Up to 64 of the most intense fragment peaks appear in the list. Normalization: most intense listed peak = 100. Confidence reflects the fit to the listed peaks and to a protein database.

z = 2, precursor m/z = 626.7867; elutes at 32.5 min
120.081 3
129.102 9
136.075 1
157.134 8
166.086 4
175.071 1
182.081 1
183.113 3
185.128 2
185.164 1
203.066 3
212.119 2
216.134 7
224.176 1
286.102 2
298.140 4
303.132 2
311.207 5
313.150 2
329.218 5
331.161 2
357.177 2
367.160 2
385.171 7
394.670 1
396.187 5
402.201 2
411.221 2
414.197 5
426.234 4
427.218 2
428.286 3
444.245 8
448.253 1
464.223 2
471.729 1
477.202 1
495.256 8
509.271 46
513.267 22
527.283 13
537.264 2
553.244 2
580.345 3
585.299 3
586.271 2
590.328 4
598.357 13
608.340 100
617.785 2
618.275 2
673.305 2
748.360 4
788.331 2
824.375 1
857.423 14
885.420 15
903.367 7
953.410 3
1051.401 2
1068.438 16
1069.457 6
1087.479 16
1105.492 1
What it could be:
1. ALDERYHSDF, confident
PTMs: none | Chemical formula: C55H77N15O19 | Calculated mass: 1251.5520 Da | Intensity explained: 22% | From protein: Scaffold attachment factor B1 (SAFB, Q15424) | Residues: 731-740 | Order taken from the database: A1-L2, S8-D9
Ion assignments:
y1	166.086
y6	824.375
y7	953.410
y8	1068.438
b2	185.128
b5	585.299
b6	748.360
b7	885.420
b9	1087.479
a2	157.134
a7	857.423
p-NH3++	618.275
int. ERYH	586.271
immonium F	120.081
immonium Y	136.075

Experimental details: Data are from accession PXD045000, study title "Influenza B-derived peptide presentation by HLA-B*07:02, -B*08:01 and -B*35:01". Species sampled: Homo sapiens. Recorded for this sample: strain: C1R.B*35:01; material: B-lymphoblastoid cells; genotype: transfected with HLA-B*35:01; treatment: uninfected; extract: HLA class I peptides immunopurified with W6/32 antibody; fraction: pool 5. These peptides were analyzed without prior protease digestion. Acquisition instrument: Q Exactive.